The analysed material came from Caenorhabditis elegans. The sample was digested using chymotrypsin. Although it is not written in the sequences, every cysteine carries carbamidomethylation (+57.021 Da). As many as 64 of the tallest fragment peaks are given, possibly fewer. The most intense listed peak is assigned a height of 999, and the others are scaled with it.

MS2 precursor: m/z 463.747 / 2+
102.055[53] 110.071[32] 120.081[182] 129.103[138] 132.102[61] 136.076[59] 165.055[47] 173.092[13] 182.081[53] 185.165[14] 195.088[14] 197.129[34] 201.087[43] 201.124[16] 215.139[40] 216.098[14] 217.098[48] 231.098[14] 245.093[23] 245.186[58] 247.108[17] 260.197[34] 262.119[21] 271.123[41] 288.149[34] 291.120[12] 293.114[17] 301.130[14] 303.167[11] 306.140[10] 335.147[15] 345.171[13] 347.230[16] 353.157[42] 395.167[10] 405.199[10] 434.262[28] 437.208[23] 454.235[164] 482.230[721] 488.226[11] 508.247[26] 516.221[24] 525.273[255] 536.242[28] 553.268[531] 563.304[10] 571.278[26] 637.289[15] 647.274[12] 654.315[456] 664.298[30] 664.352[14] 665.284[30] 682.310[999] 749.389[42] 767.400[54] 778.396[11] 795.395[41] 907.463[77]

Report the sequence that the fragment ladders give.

Precursor record: m/z 463.747 | charge 2+ | neutral mass 925.479 Da.

The b-ion series, read from the N-terminus, with a start of 1.007 (one proton):
b2 288.149: +287.142 = a gap that fits M + R, or T + W (order open)
b3 345.171: +57.022 = G
b4 482.230: +137.059 = H
b5 553.268: +71.038 = A
b6 682.310: +129.042 = E
b7 795.395: +113.085 = L/I
Last b ion to whole peptide (MH+, less water): 113.08 = L/I

Result: [287.142 Da]GHAELL, incomplete where a mass is shown. Mass does not tell L from I, so L stands for either.

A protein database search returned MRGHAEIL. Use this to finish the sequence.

- MR: calculated 287.142, observed 287.142
The whole peptide comes to 925.480 Da, against 925.479 measured.

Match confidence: confident
Fragment matches:
132.10  y1+
245.19  y2+
288.15  b2+
345.17  b3+
482.23  b4+
553.27  b5+
682.31  b6+
795.40  b7+
271.12  b2-NH3+
536.24  b5-NH3+
664.30  b6-H2O+
665.28  b6-NH3+
454.24  a4+
525.27  a5+
654.32  a6+
767.40  a7+
173.09  internal-AE-CO
195.09  internal-GH
201.09  internal-AE
395.17  internal-GHAE
102.06  immonium E
110.07  immonium H